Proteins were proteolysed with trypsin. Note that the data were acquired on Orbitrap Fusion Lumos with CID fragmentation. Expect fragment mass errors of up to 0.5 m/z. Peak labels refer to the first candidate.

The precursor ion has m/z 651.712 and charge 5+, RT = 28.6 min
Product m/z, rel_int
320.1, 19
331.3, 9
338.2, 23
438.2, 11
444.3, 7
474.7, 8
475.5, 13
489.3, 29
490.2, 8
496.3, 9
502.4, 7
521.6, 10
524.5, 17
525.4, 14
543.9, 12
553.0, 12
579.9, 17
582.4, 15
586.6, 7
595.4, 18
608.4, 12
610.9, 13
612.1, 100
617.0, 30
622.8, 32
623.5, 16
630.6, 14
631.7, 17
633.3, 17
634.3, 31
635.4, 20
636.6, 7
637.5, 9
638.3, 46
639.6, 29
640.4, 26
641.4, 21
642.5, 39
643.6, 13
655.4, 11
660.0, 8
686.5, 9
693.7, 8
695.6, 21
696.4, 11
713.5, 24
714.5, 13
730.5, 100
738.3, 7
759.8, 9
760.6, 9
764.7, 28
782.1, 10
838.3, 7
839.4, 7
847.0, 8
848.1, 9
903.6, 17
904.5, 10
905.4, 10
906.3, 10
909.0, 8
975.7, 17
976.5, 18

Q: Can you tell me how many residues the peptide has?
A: Peptide length = 30 residues.

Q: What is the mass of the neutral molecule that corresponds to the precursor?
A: Computed: 3253.524 Da. Method: (m/z − 1.00728) × 5.

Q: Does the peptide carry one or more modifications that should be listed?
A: No.

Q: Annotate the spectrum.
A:
- 638.3: b7
- 622.8: y16^3+
- 338.2: b3
- 320.1: b3-H2O or b7^2+
- 524.5: b11^2+
- 782.1: y13^2+
- 759.8: b15^2+
- 331.3: y2
- 847.0: b17^2+

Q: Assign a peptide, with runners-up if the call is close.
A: SLHGGADGVRPVKDESSHFDADATVEMDRR
Confidence in the match: very high, 99%

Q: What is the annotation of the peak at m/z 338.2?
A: Assignment for m/z 338.2: b3, i.e. the first 3 residues (SLH), charge 1+.

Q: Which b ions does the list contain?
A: b3, b7, b11, b15 and b17.

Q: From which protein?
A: Uncharacterized protein (H641_05128, U1GJ41), residues 9 to 38.

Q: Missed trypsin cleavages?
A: 2, after K13 and R29.